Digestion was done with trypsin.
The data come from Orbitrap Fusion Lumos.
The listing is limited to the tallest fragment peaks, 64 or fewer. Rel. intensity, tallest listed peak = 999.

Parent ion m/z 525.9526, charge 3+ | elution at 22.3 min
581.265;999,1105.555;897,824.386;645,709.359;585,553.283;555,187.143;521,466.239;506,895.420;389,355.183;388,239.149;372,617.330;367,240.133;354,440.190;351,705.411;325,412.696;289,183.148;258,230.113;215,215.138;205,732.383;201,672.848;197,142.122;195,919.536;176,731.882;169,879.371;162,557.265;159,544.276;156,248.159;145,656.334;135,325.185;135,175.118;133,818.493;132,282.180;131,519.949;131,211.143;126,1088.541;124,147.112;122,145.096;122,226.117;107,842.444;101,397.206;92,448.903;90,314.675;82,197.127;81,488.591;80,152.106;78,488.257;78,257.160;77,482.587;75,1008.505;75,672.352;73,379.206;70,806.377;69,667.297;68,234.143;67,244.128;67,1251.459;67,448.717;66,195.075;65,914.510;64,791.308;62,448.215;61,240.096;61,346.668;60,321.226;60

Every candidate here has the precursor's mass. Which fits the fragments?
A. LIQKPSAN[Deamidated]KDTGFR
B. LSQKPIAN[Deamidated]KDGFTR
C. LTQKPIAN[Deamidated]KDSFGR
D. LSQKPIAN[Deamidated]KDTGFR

Best fit: C

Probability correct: 0.99
Annotated peaks: y1 175.118, y3 379.206, y4 466.239, y5 581.265, y6 709.359, y6²⁺ 355.183, y7 824.386, y7²⁺ 412.696, y8 895.420, y8²⁺ 448.215, y9 1008.505, y10 1105.555, y10²⁺ 553.283, y11²⁺ 617.330, y13²⁺ 731.882, y13³⁺ 488.257, b2 215.138, y6-NH3²⁺ 346.668, y7-H2O 806.377, y10-NH3 1088.541, y10-H2O²⁺ 544.276, y12-H2O²⁺ 672.352, y12-NH3²⁺ 672.848, b2-H2O 197.127, b3-H2O 325.185, a2 187.143, precursor-H2O³⁺ 519.949, int PI-CO 183.148, int PI 211.143, int TQ 230.113, int N[Deamidated]K 244.128, int QK 257.160, int PIA 282.180, int PIAN[Deamidated] 397.206, y8²⁺+i 448.717, y13³⁺+i 488.591, y13²⁺+i 732.383